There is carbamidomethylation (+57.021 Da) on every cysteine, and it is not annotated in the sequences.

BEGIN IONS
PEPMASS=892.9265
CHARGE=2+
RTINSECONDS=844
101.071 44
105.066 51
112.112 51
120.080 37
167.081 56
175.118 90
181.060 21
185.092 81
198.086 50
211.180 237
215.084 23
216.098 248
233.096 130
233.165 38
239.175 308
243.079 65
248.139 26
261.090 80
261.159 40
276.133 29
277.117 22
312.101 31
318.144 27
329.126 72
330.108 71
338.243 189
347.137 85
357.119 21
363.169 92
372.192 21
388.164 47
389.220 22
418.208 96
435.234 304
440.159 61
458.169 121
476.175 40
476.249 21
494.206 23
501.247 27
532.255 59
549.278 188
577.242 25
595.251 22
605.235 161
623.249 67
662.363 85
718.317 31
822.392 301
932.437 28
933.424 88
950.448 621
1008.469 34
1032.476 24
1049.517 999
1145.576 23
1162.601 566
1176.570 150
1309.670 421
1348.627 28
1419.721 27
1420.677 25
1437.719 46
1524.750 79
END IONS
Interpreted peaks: {"175.118": "y1", "435.234": "y3", "549.278": "y4", "662.363": "y5", "822.392": "y6", "950.448": "y7", "1049.517": "y8", "1162.601": "y9", "1309.670": "y10", "1437.719": "y11", "1524.750": "y12", "261.090": "b2", "476.175": "b4", "623.249": "b5", "418.208": "y3-NH3", "532.255": "y4-NH3", "933.424": "y7-NH3", "1145.576": "y9-NH3", "243.079": "b2-H2O", "330.108": "b3-H2O", "458.169": "b4-H2O", "605.235": "b5-H2O", "718.317": "b6-H2O", "233.096": "a2", "595.251": "a5", "198.086": "int. SQ-H2O", "216.098": "int. SQ", "233.165": "int. FI-CO", "248.139": "int. QF-CO", "261.159": "int. FI", "276.133": "int. QF", "329.126": "int. MSQ-H2O", "347.137": "int. MSQ", "388.164": "int. VQC", "389.220": "int. QFI", "476.249": "int. SQFI", "494.206": "int. MSQF", "501.247": "int. IVQC", "101.071": "imm Q", "120.080": "imm F"}
Putative peptide: EMSQFIVQCLNPYR
P(correct): 99%
Competing matches: none found
Formula: C78H121N21O23S2
Calculated monoisotopic mass: 1783.8386 Da
Precursor mass error: -0.1 ppm
Bonds covered: 11 of 13
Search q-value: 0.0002
Order taken from the database: E1-M2, P12-Y13

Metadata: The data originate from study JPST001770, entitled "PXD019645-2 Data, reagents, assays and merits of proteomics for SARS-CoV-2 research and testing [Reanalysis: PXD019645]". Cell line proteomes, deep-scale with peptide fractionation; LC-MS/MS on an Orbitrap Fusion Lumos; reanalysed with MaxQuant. Cleavage enzyme: trypsin. Recorded on Orbitrap Fusion Lumos.